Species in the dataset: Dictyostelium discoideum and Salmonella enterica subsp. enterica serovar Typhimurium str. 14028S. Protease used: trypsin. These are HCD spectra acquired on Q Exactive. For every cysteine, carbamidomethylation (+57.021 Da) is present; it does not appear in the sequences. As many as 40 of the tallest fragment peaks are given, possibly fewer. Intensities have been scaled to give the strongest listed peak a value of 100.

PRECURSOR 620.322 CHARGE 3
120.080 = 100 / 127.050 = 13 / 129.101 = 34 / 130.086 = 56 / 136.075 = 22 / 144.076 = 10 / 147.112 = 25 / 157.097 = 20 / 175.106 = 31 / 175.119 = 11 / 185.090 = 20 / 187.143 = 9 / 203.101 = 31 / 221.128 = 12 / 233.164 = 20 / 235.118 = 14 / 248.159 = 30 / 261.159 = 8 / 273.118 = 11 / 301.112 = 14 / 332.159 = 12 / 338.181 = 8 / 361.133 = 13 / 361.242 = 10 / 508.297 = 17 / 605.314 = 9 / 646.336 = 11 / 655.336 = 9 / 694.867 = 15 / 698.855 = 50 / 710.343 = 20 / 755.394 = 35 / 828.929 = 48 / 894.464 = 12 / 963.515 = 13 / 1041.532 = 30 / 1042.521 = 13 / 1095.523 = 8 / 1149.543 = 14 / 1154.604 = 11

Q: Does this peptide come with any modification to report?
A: The answer is no.

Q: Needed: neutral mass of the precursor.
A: Take the m/z, subtract 1.00728, multiply what remains by 3, and you get 1857.944 Da.

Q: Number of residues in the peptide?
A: The peptide is 16 residues long.

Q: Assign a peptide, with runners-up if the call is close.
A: TTFLSTLSNRDDFLTK [high]

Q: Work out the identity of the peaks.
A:
120.080 immonium F
129.101 y1-H2O
130.086 y1-NH3
147.112 y1
175.106 a2
185.090 b2-H2O
203.101 b2
233.164 int FL-CO
248.159 y2
261.159 int FL
332.159 b3-H2O
361.242 y3
646.336 y11-H2O²⁺
655.336 y11²⁺
698.855 y12²⁺
755.394 y13²⁺
828.929 y14²⁺
894.464 y7

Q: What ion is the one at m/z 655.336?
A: For m/z 655.336, the assignment is y11²⁺: the last 11 residues (TLSNRDDFLTK), charge 2+.

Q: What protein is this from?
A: Protein SEY1 homolog (DDB_0206311, Q54W90, Dictyostelium discoideum), residues 122 to 137.

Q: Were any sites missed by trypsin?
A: After R10; 1 in total.

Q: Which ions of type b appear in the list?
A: b2.